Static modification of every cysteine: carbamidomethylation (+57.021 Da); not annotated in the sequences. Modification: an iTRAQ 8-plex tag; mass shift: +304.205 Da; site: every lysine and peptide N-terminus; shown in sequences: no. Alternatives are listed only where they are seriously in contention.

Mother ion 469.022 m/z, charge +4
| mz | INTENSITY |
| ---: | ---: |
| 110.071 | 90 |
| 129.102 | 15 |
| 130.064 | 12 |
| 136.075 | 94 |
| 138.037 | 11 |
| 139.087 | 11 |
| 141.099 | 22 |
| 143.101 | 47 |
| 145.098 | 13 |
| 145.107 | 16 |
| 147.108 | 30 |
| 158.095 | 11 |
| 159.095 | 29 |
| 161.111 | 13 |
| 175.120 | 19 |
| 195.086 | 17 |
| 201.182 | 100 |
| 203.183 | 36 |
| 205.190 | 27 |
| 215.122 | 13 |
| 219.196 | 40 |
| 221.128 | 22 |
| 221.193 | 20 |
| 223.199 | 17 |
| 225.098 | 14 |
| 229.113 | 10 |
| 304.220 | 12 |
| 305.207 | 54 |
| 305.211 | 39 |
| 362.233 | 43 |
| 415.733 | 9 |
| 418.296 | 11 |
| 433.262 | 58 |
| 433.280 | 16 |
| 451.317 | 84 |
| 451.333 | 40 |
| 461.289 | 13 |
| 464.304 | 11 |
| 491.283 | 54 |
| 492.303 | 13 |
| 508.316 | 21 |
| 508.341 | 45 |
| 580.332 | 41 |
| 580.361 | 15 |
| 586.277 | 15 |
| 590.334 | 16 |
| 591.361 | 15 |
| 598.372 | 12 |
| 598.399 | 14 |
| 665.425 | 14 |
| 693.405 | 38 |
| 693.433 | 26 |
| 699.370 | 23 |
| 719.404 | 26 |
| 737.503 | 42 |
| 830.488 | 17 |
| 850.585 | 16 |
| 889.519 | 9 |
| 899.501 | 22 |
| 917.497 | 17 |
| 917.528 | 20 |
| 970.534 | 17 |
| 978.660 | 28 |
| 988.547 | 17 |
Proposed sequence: QFLHSAYTLGK
Match probability: 99%
Alternative assignments: -
Modifications: only the fixed ones | Bond coverage: 7 of 10 | Order not shown by the fragments: Q1-F2, Y7-L9
Interpreted peaks:
m/z 110.071: H immonium
m/z 136.075: Y immonium
m/z 451.317: y1
m/z 508.341: y2
m/z 580.332: b2
m/z 665.425: a3
m/z 693.433: b3
m/z 830.488: b4
m/z 889.519: a5
m/z 899.501: b5-H2O
m/z 917.528: b5
m/z 970.534: b6-H2O
m/z 988.547: b6

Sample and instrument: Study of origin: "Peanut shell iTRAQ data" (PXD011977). Sample: Arachis hypogaea. Experimental condition: run type: fraction series; material: shell; extract: high-pH reversed-phase peptide fraction; itraq channels: mixed treatment conditions. The digest was prepared with trypsin. Analysis was carried out on TripleTOF 5600.